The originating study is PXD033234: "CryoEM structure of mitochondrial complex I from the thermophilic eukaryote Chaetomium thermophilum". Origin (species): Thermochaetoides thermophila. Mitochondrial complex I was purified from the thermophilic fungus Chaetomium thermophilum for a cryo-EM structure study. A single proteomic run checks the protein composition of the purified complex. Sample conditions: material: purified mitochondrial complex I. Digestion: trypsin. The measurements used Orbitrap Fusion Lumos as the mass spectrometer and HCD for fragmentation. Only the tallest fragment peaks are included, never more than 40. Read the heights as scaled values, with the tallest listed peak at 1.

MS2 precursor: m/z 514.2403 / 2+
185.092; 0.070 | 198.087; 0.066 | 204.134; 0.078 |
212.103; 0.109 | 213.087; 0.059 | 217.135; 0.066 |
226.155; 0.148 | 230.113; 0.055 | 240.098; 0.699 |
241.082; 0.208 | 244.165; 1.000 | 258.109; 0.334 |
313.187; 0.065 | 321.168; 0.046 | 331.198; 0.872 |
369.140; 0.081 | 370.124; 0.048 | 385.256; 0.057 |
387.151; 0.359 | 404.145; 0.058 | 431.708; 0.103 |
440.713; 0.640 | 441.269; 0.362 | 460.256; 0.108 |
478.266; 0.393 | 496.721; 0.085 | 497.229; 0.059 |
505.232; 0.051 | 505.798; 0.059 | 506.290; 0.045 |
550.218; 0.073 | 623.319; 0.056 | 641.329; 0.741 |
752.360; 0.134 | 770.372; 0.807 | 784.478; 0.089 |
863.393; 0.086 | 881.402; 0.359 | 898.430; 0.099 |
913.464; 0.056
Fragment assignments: 244.165 y2 +PK, 331.198 y3 +S, 478.266 y4 +F, 641.329 y5 +Y, 321.168 y5(2+), 770.372 y6 +E, 898.430 y7 +Q, 258.109 b2 +(+42.01)-SQ, 387.151 b3 +E, 550.218 b4 +Y, 226.155 y2-18, 313.187 y3-18, 460.256 y4-18, 623.319 y5-18, 752.360 y6-18, 881.402 y7-17, 440.713 y7-18(2+), 240.098 b2-18, 241.082 b2-17, 369.140 b3-18, 370.124 b3-17, 230.113 a2, 505.232 parent-18(2+), 185.092 internal SP
Assignment: (+42.01)-SQEYFSPK
Chance of being right: 0.99
Mods: acetylation on the N-terminus | Formula: C47H66N10O16 | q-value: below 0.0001 | Organism: Chaetomium thermophilum